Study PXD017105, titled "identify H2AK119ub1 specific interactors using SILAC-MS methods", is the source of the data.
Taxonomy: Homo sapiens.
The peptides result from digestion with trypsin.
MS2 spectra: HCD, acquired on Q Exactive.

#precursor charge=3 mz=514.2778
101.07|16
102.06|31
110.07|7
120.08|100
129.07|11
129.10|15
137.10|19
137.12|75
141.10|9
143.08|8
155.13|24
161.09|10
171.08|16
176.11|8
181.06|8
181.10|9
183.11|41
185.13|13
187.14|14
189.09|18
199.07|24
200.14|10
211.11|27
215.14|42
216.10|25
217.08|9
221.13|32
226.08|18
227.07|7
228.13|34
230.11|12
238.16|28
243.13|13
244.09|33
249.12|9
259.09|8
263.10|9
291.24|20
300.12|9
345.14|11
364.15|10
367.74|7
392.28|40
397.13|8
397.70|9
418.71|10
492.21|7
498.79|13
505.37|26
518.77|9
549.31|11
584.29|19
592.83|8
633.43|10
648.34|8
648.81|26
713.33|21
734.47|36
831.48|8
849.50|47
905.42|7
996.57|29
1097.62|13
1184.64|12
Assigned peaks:
y1 +K(+8.01) 155.13
y2 +K(+8.01) 291.24
y3 +T 392.28
y4 +I 505.37
y5 +Q 633.43
y6 +T 734.47
y6++ 367.74
y7 +D 849.50
y8 +F 996.57
y8++ 498.79
y9 +T 1097.62
y9++ 549.31
y10 +S 1184.64
y10++ 592.83
b2 +LN 228.13
y1-H2O 137.12
y7-H2O 831.48
y11-H2O++ 648.34
b2-NH3 211.11
a2 200.14
int(DTQ) 345.14
int(TFD) 364.15
int(FDTQ) 492.21
immonium Q 101.07
immonium E 102.06
immonium F 120.08
Hits:
1. LNESTFDTQITK(+8.01)K(+8.01) (firm, 99%)
Modifications: a heavy SILAC label on K12 and a heavy SILAC label on K13
Elemental formula: C54[13C]12H109N13[15N]4O24
Monoisotopic mass: 1539.8115 Da
Matched intensity: 52%
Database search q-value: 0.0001
Taxon: Homo sapiens
Precursor neutral mass: 1539.812 Da
Stretches of unproven order: L1-N2